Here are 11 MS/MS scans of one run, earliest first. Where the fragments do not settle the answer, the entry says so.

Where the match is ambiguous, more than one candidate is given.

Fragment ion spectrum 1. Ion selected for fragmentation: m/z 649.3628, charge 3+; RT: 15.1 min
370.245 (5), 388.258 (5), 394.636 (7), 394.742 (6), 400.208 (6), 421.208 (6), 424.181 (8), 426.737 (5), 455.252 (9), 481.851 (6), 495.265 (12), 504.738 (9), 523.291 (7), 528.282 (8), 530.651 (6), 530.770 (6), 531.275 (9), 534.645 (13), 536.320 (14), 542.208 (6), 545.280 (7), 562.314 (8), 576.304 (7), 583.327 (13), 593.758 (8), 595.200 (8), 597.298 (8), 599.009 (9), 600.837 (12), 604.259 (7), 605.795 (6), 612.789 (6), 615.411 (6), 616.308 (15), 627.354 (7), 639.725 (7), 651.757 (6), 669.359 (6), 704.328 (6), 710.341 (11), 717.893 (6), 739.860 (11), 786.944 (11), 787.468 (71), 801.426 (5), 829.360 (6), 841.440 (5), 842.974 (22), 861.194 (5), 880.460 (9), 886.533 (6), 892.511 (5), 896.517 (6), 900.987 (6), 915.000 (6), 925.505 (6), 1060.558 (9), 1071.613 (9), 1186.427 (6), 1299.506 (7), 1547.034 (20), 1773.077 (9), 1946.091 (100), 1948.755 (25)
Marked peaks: 787.468: y7+ | 616.308: b5-H2O+ | 536.320: y10++ | 495.265: b8++ | 1071.613: y10+ | 1060.558: b9+ | 615.411: y5+ | 530.770: b9++ | 886.533: y8+ | 370.245: y3-H2O+ | 388.258: y3+
Peptide call: YVNKEIQNAVN(deam)GVKQIK - favoured, 65%
Neutral mass: 1945.067 Da

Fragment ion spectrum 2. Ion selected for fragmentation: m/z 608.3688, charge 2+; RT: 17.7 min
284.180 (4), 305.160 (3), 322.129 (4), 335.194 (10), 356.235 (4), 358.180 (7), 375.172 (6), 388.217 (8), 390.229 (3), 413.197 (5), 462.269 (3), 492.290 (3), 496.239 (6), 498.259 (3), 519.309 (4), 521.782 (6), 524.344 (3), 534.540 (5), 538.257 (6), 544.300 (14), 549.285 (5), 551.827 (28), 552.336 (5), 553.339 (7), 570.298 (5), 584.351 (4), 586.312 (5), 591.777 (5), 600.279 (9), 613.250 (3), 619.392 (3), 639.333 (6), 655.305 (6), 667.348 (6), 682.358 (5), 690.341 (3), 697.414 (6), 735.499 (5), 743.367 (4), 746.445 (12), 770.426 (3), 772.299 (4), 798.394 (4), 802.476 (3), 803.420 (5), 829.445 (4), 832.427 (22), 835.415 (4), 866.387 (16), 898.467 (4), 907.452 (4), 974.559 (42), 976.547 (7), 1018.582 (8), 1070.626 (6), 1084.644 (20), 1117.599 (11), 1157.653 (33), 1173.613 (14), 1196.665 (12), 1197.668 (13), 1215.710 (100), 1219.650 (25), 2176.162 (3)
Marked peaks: 974.559: y9+ | 551.827: y10++ | 1084.644: y10-H2O+ | 746.445: y7+ | 335.194: y3+ | 697.414: b6+ | 519.309: y5+
Peptide call: IKN(deam)LQVALTSK - probable, 90% or IKNLQ(deam)VALTSK - outside chance, 5%
Bonds covered: 5 of 10; From protein: Collagen alpha-3(VI) chain (COL6A3, P12111); Location: 2473-2483; Neutral mass: 1214.723 Da

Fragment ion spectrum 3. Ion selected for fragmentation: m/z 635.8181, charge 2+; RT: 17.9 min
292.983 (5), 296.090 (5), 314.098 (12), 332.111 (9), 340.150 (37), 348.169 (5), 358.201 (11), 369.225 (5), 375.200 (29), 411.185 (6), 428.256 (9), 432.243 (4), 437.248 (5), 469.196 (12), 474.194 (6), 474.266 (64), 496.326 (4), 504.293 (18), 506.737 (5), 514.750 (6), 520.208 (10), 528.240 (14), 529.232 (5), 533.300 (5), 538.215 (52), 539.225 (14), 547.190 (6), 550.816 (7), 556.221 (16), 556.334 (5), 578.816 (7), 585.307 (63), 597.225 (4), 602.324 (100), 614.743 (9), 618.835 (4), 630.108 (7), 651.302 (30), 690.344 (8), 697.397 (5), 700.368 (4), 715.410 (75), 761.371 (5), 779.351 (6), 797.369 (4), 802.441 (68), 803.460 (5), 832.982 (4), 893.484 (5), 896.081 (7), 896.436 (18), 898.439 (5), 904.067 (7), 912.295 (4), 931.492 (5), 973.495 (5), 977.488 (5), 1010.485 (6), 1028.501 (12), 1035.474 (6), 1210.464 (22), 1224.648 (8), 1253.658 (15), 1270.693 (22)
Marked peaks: 602.324: y5+ | 715.410: y6+ | 802.441: y7+ | 474.266: y4+ | 585.307: y5-NH3+ | 538.215: b5-H2O+ | 340.150: b3+ | 651.302: b6-H2O+ | 375.200: y3+ | 896.436: b8+ | 556.221: b5+ | 314.098: int(D(-h2o)ES) | 1028.501: y9+ | 469.196: b4+ | 514.750: y9++ | 779.351: b7-H2O+ | 1010.485: y9-H2O+ | 931.492: y8+ | 296.090: int(D(-h2o)ES-H2O) | 697.397: y6-H2O+ | 797.369: b7+
Peptide call: ELD(-h2o)ESLQVAER - favoured, 80% or ELDE(-h2o)SLQVAER - outside chance, 10%
From protein: Clusterin (CLU, P10909); Location: 326-336; Neutral mass: 1269.622 Da

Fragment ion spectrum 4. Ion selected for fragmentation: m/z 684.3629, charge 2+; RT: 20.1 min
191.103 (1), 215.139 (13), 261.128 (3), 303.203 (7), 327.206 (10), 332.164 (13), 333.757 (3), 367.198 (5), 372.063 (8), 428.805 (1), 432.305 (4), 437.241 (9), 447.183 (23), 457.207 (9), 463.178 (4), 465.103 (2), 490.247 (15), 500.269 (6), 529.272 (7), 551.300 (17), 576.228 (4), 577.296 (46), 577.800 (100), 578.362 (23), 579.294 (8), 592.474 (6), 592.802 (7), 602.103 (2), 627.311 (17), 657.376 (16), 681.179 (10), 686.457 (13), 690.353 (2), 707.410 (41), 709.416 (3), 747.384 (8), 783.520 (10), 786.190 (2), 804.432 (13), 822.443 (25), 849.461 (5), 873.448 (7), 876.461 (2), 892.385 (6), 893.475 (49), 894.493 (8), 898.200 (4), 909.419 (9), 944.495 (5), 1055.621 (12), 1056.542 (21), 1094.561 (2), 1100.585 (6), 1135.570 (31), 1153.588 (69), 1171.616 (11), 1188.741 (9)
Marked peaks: 1153.588: y9+ | 893.475: y7+ | 577.296: y9++ | 707.410: y5+ | 1135.570: y9-H2O+ | 822.443: y6+ | 578.362: y4+ | 1056.542: y8+ | 215.139: b2+ | 804.432: y6-H2O+ | 303.203: y2+ | 576.228: int(PYADE)
Peptide call: LTPYADEFKVK(cam) - outside chance, 35% or LTPYADEFK(cam)VK - outside chance, 25%
Neutral mass: 1366.711 Da

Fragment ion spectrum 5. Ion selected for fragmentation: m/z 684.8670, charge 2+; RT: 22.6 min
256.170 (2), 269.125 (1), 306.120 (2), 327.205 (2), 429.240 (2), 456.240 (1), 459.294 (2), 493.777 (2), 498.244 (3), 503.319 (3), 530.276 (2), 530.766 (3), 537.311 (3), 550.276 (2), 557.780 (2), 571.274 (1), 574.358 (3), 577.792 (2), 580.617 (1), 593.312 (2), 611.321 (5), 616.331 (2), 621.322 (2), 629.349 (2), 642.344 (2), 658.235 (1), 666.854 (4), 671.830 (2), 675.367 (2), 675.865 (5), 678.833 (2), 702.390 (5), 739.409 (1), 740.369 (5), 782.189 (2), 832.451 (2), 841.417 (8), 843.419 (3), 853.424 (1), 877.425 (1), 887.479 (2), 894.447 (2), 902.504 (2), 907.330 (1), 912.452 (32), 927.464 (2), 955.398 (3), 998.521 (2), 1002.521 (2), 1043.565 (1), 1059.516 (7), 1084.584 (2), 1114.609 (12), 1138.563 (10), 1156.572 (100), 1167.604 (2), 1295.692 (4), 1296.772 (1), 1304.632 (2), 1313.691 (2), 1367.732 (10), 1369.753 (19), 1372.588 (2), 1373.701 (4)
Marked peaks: 1156.572: y9+ | 912.452: y7+ | 1138.563: y9-H2O+ | 841.417: y6+ | 1059.516: y8+ | 675.865: p-H2O++ | 740.369: y5+ | 611.321: y4+ | 498.244: y3+ | 593.312: y4-H2O+ | 894.447: y7-H2O+
Peptide call: LVPFATELH(cam)ER - uncertain, 55% or LVPFATELHE(cam)R - outside chance, 15%
Neutral mass: 1367.719 Da

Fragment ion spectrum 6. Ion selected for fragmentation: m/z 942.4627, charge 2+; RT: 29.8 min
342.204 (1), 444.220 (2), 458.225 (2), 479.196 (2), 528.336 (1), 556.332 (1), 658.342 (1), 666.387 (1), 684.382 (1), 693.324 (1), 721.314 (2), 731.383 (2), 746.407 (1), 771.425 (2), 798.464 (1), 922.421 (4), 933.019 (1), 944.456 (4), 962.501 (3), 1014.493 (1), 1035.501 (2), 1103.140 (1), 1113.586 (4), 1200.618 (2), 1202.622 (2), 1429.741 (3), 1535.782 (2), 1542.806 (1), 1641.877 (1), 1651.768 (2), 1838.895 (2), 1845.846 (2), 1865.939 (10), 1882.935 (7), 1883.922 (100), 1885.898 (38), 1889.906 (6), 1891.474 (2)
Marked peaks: 922.421: y8+ | 962.501: b7+ | 1035.501: y9+ | 721.314: b5+ | 479.196: b3+ | 693.324: a5+
Peptide call: WYEIEKIPTTFEN(deam)GR - outside chance, 35%
Neutral mass: 1882.911 Da

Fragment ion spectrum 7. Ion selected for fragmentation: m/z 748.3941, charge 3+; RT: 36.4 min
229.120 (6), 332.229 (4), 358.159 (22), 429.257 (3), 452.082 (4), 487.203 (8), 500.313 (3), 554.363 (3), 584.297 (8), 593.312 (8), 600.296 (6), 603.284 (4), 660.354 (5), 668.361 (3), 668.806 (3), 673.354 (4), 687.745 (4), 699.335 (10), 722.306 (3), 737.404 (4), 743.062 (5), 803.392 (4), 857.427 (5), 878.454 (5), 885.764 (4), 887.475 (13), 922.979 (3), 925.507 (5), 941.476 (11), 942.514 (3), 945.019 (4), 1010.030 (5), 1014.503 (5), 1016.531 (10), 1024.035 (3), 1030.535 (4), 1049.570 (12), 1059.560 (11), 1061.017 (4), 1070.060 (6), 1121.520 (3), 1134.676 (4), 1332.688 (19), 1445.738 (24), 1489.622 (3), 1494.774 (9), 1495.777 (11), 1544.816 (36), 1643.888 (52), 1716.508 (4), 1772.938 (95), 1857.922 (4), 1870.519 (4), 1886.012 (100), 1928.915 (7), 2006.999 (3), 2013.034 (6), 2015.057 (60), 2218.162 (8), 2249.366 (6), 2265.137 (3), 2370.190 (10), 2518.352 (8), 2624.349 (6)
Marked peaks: 1886.012: y16+ | 1772.938: y15+ | 2015.057: y17+ | 1643.888: y14+ | 1544.816: y13+ | 1445.738: y12+ | 358.159: b3+ | 1332.688: y11+ | 593.312: y10++ | 600.296: b5+ | 229.120: b2+ | 878.454: y15-NH3++ | 332.229: y3+
Peptide call: DLEIEVVLFHPNYNIN(deam)GKK - favoured, 75% or DLEIEVVLFHPN(deam)YNINGKK - outside chance, 5% or DLEIEVVLFHPNYN(deam)INGKK - outside chance, 5%
From protein: Complement factor B (CFB, P00751); Location: 547-565; Neutral mass: 2242.160 Da

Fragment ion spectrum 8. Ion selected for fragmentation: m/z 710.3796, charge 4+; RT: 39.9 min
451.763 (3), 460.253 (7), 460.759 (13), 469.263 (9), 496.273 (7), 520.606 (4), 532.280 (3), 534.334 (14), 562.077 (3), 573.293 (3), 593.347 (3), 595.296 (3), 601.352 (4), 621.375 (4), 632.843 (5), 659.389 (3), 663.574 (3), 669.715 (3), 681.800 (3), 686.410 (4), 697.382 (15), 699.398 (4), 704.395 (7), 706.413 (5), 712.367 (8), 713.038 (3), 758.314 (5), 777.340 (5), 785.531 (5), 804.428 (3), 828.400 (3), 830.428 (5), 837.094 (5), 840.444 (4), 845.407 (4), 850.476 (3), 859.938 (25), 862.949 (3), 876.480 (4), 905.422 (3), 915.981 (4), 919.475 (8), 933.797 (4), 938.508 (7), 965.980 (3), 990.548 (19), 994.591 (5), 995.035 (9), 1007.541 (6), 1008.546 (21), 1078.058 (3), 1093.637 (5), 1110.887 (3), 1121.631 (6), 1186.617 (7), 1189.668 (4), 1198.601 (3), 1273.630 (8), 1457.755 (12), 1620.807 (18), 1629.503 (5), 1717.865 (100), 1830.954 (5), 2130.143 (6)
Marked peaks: 1717.865: y14+ | 1008.546: b9+ | 990.548: b9-H2O+ | 1620.807: y13+ | 534.334: b4+ | 1457.755: y12+ | 469.263: b8++ | 1273.630: y10+ | 496.273: b9-NH3++ | 460.253: b8-H2O++ | 1121.631: b10+ | 1093.637: a10+ | 1830.954: y15+ | 758.314: y6-H2O+ | 621.375: b5+ | 915.981: y15++ | 850.476: b7+ | 573.293: y14+++
Peptide call: (cam)-IHLISTQSAIPYALRVELEDWNGR - outside chance, 35%
Neutral mass: 2837.489 Da

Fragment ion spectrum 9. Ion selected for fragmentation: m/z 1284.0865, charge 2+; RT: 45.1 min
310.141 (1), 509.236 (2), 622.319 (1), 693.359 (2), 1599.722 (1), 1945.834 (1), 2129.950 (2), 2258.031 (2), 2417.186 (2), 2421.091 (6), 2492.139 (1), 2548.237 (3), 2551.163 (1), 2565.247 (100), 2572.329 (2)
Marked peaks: 2421.091: b22+ | 509.236: y4+ | 2258.031: b21+ | 2129.950: b20+ | 693.359: y6+ | 310.141: y2+ | 622.319: y5+ | 1945.834: b18+
Peptide call: YYGGGYGSTQATFM(ox)VFQALAQYQ - probable, 90%
Bonds covered: 6 of 22; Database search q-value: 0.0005; Neutral mass: 2566.158 Da

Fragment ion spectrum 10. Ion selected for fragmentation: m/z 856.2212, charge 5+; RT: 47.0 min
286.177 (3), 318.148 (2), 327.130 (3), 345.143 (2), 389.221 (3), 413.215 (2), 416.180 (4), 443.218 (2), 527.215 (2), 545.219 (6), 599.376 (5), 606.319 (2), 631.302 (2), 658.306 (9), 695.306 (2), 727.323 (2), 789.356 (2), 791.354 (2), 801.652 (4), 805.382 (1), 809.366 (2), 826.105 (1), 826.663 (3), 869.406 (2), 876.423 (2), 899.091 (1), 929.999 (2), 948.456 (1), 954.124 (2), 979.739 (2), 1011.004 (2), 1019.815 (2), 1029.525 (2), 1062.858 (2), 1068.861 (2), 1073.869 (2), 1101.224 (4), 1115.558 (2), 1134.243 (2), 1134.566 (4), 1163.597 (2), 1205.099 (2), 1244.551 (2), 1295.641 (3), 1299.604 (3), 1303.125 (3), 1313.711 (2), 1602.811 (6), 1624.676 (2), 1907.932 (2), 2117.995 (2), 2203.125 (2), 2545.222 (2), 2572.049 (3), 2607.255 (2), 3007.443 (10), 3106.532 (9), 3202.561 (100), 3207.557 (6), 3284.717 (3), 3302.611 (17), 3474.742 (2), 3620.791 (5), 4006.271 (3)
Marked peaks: 3202.561: y26+ | 658.306: b7+ | 545.219: b6+ | 599.376: y5+ | 1101.224: y27+++ | 416.180: b5+ | 1295.641: y11-NH3+ | 327.130: b4-H2O+ | 286.177: int(SVV) | 527.215: b6-H2O+ | 318.148: int(MSV) | 789.356: b8+ | 1907.932: y16+ | 1134.243: y28+++ | 345.143: b4+
Peptide call: GSAEAELMSVVPVFYVFHYLETGNHWNIFHSDPLIEK with an M+1 precursor - outside chance, 35% or GSAEAELMSVVPVFYVFHYLETGN(deam)HWNIFHSDPLIEK - outside chance, 20% or GSAEAELMSVVPVFYVFHYLETGNHWN(deam)IFHSDPLIEK - outside chance, 15%
Neutral mass: 4276.070 Da (M+1 peak)

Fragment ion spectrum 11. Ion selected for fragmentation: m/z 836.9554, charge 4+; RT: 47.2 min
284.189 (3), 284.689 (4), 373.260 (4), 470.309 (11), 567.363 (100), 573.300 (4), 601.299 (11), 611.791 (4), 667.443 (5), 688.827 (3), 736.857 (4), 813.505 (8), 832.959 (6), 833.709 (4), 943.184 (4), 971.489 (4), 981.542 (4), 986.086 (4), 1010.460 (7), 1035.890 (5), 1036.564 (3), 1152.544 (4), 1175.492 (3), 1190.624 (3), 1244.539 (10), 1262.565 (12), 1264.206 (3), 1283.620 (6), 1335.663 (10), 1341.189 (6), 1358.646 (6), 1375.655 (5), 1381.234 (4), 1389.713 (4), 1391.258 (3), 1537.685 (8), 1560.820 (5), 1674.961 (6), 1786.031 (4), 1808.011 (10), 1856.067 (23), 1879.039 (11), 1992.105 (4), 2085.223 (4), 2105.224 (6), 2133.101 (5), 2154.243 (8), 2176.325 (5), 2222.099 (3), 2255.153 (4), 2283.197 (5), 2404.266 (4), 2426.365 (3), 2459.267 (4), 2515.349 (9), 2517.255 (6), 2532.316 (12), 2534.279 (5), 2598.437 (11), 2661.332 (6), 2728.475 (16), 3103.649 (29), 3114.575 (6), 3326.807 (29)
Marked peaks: 567.363: y5+ | 3103.649: y27+ | 2532.316: b22+ | 470.309: y4+ | 1879.039: y16+ | 2598.437: y23+ | 601.299: b5-NH3+ | 1335.663: b12-H2O+ | 1808.011: y15+ | 813.505: y7+ | 2105.224: y18+ | 2661.332: b23-H2O+ | 373.260: y3+ | 1992.105: y17+ | 1389.713: b24++ | 1381.234: b24-NH3++ | 2426.365: y21+ | 284.189: y5++ | 1264.206: y22++
Peptide call: QLYNVEATSYALLALLQLKDFDFVPPVVR with a sodium ion in place of a proton (+21.982 Da); the site is not settled - uncertain, 40%
Neutral mass: 3343.792 Da

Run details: In terms of species, the sample is from Homo sapiens. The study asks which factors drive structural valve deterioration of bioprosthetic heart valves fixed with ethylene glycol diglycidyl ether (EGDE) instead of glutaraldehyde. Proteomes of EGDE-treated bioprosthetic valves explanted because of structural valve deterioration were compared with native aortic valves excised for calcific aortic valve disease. For digestion, trypsin was used. Spectra were acquired on maXis.